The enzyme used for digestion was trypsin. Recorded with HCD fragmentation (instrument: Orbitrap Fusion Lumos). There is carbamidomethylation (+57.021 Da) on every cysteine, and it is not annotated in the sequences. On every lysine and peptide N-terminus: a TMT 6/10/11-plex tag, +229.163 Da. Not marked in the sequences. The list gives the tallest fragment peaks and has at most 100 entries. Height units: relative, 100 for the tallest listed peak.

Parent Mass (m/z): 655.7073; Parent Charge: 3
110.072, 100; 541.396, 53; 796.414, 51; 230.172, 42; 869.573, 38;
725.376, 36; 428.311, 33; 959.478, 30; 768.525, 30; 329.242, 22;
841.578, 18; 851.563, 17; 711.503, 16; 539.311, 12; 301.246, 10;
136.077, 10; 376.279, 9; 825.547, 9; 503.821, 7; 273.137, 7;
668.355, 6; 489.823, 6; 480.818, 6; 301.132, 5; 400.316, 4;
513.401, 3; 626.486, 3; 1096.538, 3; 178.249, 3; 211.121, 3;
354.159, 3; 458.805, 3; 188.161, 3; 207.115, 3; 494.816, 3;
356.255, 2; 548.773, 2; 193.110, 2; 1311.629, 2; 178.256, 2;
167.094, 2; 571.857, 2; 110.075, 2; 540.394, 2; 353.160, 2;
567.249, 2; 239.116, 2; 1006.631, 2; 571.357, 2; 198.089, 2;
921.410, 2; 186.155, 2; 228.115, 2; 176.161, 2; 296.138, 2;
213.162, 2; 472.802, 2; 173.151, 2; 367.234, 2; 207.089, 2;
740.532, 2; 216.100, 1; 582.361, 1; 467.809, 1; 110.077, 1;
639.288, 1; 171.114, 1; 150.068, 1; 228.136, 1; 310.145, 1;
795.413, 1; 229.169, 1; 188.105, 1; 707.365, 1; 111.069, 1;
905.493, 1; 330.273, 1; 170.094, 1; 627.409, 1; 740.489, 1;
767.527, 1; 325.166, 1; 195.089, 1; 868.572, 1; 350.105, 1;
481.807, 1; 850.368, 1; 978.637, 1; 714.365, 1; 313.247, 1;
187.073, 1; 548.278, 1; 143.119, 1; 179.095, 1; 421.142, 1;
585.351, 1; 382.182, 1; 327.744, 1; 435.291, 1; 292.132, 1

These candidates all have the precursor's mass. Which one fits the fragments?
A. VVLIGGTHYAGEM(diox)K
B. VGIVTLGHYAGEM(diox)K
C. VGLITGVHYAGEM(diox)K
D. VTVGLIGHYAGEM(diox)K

A: VVLIGGTHYAGEM(diox)K. Looking at matched b and y ions, we get 19 for A, 14 for B, 14 for C and 14 for D.

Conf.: highly likely
Peaks accounted for: 110.072: Imm-H; 136.077: Imm-Y; 143.119: internal IG-CO; 171.114: internal IG; 187.073: internal GE; 198.089: internal GGT-H2O; 211.121: internal TH-CO; 213.162: internal VL; 216.100: internal GGT; 228.136: internal IGG; 230.172: cleaved tag; 239.116: internal TH; 273.137: internal HY-CO; 292.132: internal YAG; 296.138: internal GTH; 301.132: internal HY; 301.246: a1; 329.242: b1; 350.105: internal GEM(diox); 353.160: internal GGTH; 376.279: y1; 400.316: a2; 421.142: internal AGEM(diox); 428.311: b2; 494.816: b8-H2O²⁺; 503.821: b8²⁺; 513.401: a3; 539.311: y2; 541.396: b3; 548.773: y7²⁺; 585.351: b9²⁺; 668.355: y3; 707.365: y4-H2O; 711.503: b5; 725.376: y4; 740.532: a6; 768.525: b6; 795.413: b13²⁺; 796.414: y5; 841.578: a7; 851.563: b7-H2O; 869.573: b7; 959.478: y6; 978.637: a8; 1006.631: b8; 1096.538: y7; 1311.629: y10